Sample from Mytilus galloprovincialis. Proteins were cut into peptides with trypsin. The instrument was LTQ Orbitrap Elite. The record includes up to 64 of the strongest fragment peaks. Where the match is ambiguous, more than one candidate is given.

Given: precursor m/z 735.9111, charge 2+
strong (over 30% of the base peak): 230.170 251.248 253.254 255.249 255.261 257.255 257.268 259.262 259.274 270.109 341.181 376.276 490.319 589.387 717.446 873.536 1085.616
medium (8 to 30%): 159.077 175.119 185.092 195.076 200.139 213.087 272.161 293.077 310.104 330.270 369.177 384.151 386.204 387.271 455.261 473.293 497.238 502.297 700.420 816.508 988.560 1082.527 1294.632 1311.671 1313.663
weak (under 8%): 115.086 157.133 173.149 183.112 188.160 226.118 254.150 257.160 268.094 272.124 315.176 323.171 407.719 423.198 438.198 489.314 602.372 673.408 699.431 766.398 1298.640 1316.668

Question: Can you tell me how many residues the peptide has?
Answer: 12 amino acid residues.

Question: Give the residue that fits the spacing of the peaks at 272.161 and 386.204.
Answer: Spacing 114.043 -> asparagine (N), residue mass 114.043.

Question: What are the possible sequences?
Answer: SAINPDGVQVNK(tmt)
Assignment confidence: very high, 99%

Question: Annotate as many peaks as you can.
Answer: 159.077 b2 | 230.170 cleaved tag | 254.150 b3-18 | 270.109 internal PDG | 272.124 internal DGV | 272.161 b3 | 369.177 b4-17 | 376.276 y1 | 384.151 internal NPDG | 386.204 b4 | 473.293 y2-17 | 490.319 y2 | 497.238 internal PDGVQ | 589.387 y3 | 699.431 y4-18 | 700.420 y4-17 | 717.446 y4 | 816.508 y5 | 873.536 y6 | 988.560 y7 | 1085.616 y8